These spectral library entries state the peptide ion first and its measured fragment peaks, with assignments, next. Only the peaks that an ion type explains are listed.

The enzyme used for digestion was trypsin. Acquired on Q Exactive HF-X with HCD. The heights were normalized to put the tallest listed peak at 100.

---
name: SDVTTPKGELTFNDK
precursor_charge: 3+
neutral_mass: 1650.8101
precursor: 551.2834
mz_values: [120.082, 129.104, 130.088, 147.115, 175.074, 203.069, 262.143, 302.138, 376.186, 523.258, 526.280, 574.808, 624.306, 625.331, 666.852, 675.857, 725.393, 737.392, 782.909, 923.458, 1051.556, 1148.608]
intensity_values: [10, 49, 17, 26, 38, 61, 13, 12, 15, 18, 17, 100, 21, 35, 8, 31, 34, 11, 11, 36, 8, 24]
ion: ["imm. F", "y1-H2O+", "y1-NH3+", "y1+", "a2+", "b2+", "y2+", "b3+", "y3+", "y4+", "y9++", "y10++", "y5+", "y11++", "y12-H2O++", "y12++", "y13++", "y6+", "y14++", "y8+", "y9+", "y10+"]
Estimated confidence: 99%

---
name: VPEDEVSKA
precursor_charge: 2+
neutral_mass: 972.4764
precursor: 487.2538
mz_values: [102.057, 169.136, 197.131, 201.126, 218.154, 305.186, 342.133, 428.711, 429.206, 437.717, 471.177, 478.247, 570.246, 648.329, 657.282, 777.370, 874.426]
intensity_values: [5, 11, 8, 5, 7, 7, 5, 5, 5, 100, 7, 10, 9, 10, 5, 16, 21]
ion: ["imm. E", "a2+", "b2+", "y2-NH3+", "y2+", "y3+", "int PED", "y8-H2O++", "y8-NH3++", "y8++", "int PEDE", "precursor-H2O++", "b5+", "y6+", "int PEDEVS", "y7+", "y8+"]
Estimated confidence: 99%